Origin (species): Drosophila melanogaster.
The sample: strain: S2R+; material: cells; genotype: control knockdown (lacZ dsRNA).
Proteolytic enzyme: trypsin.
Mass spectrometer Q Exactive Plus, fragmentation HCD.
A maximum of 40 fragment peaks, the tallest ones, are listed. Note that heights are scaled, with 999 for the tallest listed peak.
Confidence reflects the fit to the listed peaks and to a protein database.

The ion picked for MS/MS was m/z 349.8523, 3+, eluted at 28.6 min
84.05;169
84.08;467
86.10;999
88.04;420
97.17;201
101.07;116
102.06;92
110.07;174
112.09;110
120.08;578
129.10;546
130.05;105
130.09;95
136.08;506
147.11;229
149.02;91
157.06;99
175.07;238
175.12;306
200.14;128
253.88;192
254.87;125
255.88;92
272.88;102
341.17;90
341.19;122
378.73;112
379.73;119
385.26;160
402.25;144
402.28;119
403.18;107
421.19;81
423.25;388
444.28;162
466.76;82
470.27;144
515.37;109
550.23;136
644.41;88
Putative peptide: DSSNELVKR
ID confidence: confident
Share of listed intensity explained: 46% | Backbone bonds with an ion: 7 of 8 | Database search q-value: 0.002 | Measured neutral mass: 1046.535 Da
Ion assignments: {"84.05": "imm E-H2O", "84.08": "imm K-NH3", "86.10": "imm L/I", "88.04": "a1", "102.06": "imm E", "112.09": "imm R-NH3", "175.07": "a2", "175.12": "y1", "379.73": "y6(2+)", "385.26": "y3-NH3", "402.28": "y3", "423.25": "y7(2+)", "466.76": "y8(2+)", "515.37": "y4", "644.41": "y5"}